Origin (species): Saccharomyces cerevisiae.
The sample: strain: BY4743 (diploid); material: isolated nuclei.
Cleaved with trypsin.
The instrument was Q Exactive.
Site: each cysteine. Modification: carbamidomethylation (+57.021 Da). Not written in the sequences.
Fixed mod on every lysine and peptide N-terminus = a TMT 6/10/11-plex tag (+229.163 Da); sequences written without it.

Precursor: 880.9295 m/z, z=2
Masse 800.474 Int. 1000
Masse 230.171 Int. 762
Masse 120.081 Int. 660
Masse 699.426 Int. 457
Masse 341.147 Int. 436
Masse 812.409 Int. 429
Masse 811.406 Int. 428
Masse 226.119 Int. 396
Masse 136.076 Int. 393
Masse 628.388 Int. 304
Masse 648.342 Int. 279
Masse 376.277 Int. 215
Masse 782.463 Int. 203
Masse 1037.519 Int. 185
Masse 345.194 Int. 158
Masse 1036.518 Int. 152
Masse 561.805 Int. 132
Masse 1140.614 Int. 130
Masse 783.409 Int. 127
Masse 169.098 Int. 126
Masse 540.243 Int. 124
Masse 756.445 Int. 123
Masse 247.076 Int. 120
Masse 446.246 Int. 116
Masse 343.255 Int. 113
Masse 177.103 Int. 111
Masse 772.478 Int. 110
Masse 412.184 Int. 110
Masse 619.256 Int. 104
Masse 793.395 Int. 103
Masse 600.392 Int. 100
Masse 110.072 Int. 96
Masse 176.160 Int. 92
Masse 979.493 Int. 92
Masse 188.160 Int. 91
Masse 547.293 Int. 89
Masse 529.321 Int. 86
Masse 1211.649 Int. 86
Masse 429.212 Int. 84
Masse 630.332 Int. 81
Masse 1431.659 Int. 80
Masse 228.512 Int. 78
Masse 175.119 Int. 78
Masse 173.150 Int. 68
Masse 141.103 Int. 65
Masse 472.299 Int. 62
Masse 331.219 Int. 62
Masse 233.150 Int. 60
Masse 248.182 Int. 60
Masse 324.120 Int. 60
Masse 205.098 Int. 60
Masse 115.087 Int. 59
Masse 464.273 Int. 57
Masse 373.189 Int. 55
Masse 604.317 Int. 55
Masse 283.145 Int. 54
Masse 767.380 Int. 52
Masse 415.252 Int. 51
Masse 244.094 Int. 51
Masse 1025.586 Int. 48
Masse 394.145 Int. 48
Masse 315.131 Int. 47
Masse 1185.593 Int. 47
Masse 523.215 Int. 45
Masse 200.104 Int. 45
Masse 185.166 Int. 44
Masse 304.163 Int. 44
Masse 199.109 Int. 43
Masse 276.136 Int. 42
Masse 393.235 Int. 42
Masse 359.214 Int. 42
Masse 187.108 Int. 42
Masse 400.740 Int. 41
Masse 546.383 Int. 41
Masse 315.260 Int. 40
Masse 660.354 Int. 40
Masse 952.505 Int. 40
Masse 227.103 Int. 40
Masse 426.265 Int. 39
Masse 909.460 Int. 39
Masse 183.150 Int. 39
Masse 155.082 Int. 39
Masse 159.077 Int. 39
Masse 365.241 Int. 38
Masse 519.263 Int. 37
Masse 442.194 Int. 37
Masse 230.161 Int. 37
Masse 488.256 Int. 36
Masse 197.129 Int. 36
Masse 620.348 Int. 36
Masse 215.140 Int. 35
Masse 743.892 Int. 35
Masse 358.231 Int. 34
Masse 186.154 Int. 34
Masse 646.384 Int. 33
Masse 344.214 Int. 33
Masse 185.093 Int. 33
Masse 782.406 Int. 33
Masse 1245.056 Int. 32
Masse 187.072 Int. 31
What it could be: {"TDTTYPAGFMDVIT": "near certain, 99%"}
Mods: only the fixed ones
Monoisotopic mass: 1759.8541 Da
Matched intensity: 40%
Protein match: Small ribosomal subunit protein eS4B (RPS4B, P0CX36)
Location: 78-91
Taxon: Saccharomyces cerevisiae
Peptide ends: one end was not made by the enzyme
Order taken from the database: P6-A7, F9-V12, I13-T14
Fragment assignments:
* 120.08 = imm(F)
* 136.08 = imm(Y)
* 215.14 = y2-H2O
* 226.12 = PAG internal
* 230.17 = intact tag
* 233.15 = y2
* 276.14 = AGF internal
* 331.22 = b1
* 373.19 = PAGF internal
* 394.15 = FMD internal
* 446.25 = b2
* 547.29 = b3
* 619.26 = PAGFMD internal
* 620.35 = a4
* 630.33 = b4-H2O
* 648.34 = b4
* 783.41 = a5
* 793.40 = b5-H2O
* 811.41 = b5
* 812.41 = b5 13C
* 979.49 = b7
* 1036.52 = b8
* 1037.52 = b8 13C